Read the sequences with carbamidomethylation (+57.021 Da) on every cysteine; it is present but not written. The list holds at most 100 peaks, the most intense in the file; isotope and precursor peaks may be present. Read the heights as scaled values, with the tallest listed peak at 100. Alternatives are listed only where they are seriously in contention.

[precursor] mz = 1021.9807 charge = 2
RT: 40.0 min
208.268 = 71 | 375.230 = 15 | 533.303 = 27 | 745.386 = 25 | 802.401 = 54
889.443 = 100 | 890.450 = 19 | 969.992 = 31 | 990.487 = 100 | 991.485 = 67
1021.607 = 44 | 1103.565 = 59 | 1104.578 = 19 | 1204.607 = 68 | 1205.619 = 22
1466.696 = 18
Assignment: TATSTDDFTLTSGPDGTTVR (confidence 90%)
Mods: none
Theoretical neutral mass: 2041.9440 Da
Backbone bonds with an ion: 9 of 19
Organism: Amycolatopsis mediterranei
Observed mass: 2041.947 Da
Order not fixed by the main ion series: T1-D6, D7-F8, P14-D15, G16-T17, T18-R20
Peak annotations: 375.230 y3+, 533.303 y5+, 745.386 y7+, 802.401 y8+, 889.443 y9+, 990.487 y10+, 1103.565 y11+, 1204.607 y12+, 1466.696 y14+, 890.450 y9+ iso1, 991.485 y10+ iso1, 1104.578 y11+ iso1, 1205.619 y12+ iso1

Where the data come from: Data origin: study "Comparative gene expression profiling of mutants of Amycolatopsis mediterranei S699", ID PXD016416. In terms of species, the sample is from Amycolatopsis mediterranei S699. Recorded for this sample: material: cells. The proteins were cleaved with trypsin. For these measurements the instrument was Q Exactive.